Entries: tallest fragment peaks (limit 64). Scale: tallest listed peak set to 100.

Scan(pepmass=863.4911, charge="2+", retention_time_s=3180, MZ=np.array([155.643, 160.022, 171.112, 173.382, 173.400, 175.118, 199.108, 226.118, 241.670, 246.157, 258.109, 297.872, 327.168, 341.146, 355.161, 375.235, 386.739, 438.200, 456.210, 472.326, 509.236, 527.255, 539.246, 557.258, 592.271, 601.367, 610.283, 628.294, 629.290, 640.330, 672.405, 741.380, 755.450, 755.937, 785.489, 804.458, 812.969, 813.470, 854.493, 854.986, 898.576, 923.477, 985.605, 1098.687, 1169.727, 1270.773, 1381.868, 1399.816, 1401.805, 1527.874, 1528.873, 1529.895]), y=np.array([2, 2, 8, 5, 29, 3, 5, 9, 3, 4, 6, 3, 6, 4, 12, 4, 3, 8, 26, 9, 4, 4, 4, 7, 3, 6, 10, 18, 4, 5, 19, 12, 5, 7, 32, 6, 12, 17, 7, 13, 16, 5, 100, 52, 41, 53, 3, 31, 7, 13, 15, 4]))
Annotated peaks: 171.11 = a(2) | 175.12 = y(1) | 199.11 = b(2) | 226.12 = int(PQ) | 246.16 = y(2) | 258.11 = int(QE) | 327.17 = b(3) | 355.16 = int(PQE) | 438.20 = b(4)-H2O | 456.21 = b(4) | 472.33 = y(4) | 539.25 = b(5)-H2O | 557.26 = b(5) | 601.37 = y(5) | 610.28 = b(6)-H2O | 628.29 = b(6) | 640.33 = int(PQETAI) | 672.41 = y(6) | 741.38 = b(7) | 785.49 = y(7) | 804.46 = y(15)-NH3^2 | 812.97 = y(15)^2 | 813.47 = y(15)^2 isotope | 854.49 = parent-H2O^2 | 854.99 = parent-NH3^2 | 898.58 = y(8) | 923.48 = b(9)-H2O | 985.61 = y(9) | 1098.69 = y(10) | 1169.73 = y(11) | 1270.77 = y(12) | 1399.82 = y(13) | 1527.87 = y(14) | 1528.87 = y(14) isotope
Match: TPQETAISILAEIIAR
ID confidence: confident
Mods: none | Chemical formula: C76H132N20O25 | Backbone bonds with an ion: 14 of 15 | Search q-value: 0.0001 | From protein: Putative xanthine dehydrogenase subunit A (pucA, A0A0D8FWN5)

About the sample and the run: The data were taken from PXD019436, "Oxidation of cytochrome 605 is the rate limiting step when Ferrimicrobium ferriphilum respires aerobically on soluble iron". The origin of the sample is Ferrimicrobium acidiphilum DSM 19497. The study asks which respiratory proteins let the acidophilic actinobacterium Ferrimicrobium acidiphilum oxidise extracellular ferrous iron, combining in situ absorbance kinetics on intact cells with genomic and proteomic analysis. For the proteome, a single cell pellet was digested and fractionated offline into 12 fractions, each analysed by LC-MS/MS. Cells lysed in 1% SDS with sonication, reduced with TCEP, alkylated with iodoacetamide, chloroform-methanol precipitated, trypsin digested, SepPak cleaned, basic reverse phase fractionated into 12 fractions; nano C18 LC on Orbitrap Fusion, DDA HCD. The sample: run type: fraction series; strain: DSM 19497; material: cells; fraction: basic reverse phase fraction 05. Proteins were cut into peptides with trypsin. Instrument used: Orbitrap Fusion. Fragmentation used: HCD.